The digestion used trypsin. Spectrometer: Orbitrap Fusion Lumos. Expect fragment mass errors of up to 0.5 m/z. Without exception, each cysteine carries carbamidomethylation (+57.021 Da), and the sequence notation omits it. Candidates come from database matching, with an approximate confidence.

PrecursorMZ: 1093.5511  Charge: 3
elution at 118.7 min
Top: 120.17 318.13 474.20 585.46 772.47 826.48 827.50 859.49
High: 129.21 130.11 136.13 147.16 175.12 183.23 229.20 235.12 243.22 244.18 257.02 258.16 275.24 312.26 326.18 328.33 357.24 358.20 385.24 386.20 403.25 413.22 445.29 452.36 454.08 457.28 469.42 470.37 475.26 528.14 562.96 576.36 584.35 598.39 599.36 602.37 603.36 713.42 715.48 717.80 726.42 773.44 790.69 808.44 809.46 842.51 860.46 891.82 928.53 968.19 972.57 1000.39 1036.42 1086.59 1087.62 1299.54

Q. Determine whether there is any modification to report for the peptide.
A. The answer is no.

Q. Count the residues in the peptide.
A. Residues: 29.

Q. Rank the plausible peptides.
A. KVQLDNQPIDFTSFMADLENLSGLQAQQK
Confidence in the match: near certain, 99%

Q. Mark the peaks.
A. 120.17 Imm-F, 129.21 y1-18, 147.16 y1, 235.12 b4(2+), 275.24 y2, 328.33 a3, 385.24 y3-18, 403.25 y3, 452.36 b4-17, 457.28 y4-17, 469.42 b4, 474.20 y4, 475.26 y4 13C, 576.36 b10(2+), 584.35 b5, 602.37 y5, 715.48 y6, 772.47 y7, 773.44 y7 13C, 808.44 b7-18 or b14-18(2+), 809.46 b7-17, 826.48 b7, 842.51 y8-17, 859.49 y8, 860.46 y8 13C, 972.57 y9, 1086.59 y10, 1087.62 y10 13C

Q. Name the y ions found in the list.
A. y1, y2, y3, y4, y5, y6, y7, y8, y9 and y10.

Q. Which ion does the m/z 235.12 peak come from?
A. You are looking at b4(2+) at m/z 235.12, which corresponds to the first 4 residues (KVQL), charge 2+.